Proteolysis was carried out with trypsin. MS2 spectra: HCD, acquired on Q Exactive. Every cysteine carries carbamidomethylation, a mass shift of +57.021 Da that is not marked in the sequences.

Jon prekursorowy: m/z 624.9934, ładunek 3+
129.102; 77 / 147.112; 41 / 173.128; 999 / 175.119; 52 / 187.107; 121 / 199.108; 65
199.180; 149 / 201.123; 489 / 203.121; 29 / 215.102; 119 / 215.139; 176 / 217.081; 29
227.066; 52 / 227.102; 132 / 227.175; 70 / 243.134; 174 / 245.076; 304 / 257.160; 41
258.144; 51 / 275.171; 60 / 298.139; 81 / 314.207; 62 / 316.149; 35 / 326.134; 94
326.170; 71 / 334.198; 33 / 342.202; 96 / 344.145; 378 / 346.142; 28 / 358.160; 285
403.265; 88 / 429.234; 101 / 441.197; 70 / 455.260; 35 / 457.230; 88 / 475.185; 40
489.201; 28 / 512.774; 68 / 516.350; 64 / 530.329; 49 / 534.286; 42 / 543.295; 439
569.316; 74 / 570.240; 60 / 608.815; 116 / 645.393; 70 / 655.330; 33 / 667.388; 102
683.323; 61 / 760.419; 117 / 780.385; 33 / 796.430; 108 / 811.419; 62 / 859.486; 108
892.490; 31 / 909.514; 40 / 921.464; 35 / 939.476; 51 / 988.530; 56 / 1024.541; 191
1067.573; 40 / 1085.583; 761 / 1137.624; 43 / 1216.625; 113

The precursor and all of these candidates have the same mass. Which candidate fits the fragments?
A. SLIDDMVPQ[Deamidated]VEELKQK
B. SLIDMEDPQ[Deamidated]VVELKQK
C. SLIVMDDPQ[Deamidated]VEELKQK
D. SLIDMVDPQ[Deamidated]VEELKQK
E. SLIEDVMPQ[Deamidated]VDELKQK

E - SLIEDVMPQ[Deamidated]VDELKQK.

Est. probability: 0.99
Marked peaks:
| m/z | ion |
|---|---|
| 129.10 | y1-H2O+ |
| 147.11 | y1+ |
| 173.13 | a2+ |
| 187.11 | internal DV-CO |
| 199.11 | internal PQ[Deamidated]-CO |
| 199.18 | internal LI-CO |
| 201.12 | b2+ |
| 215.10 | internal DV |
| 215.14 | internal IE-CO |
| 217.08 | internal ED-CO |
| 227.07 | internal ED-H2O |
| 227.10 | internal PQ[Deamidated] |
| 227.18 | internal LI |
| 243.13 | internal IE |
| 245.08 | internal ED |
| 257.16 | y2-H2O+ |
| 258.14 | y2-NH3+ |
| 275.17 | y2+ |
| 314.21 | b3+ |
| 326.13 | internal EDV-H2O |
| 326.17 | internal PQ[Deamidated]V |
| 344.15 | internal EDV |
| 346.14 | internal DVM |
| 358.16 | internal IED |
| 403.27 | y3+ |
| 441.20 | internal PQ[Deamidated]VD |
| 457.23 | internal IEDV |
| 475.19 | internal EDVM |
| 516.35 | y4+ |
| 534.29 | y9-H2O++ |
| 543.30 | y9++ |
| 570.24 | internal PQ[Deamidated]VDE |
| 608.82 | y10++ |
| 645.39 | y5+ |
| 683.32 | internal PQ[Deamidated]VDEL |
| 760.42 | y6+ |
| 780.39 | y13++ |
| 859.49 | y7+ |
| 988.53 | y8+ |
| 1067.57 | y9-H2O+ |
| 1085.58 | y9+ |
| 1216.63 | y10+ |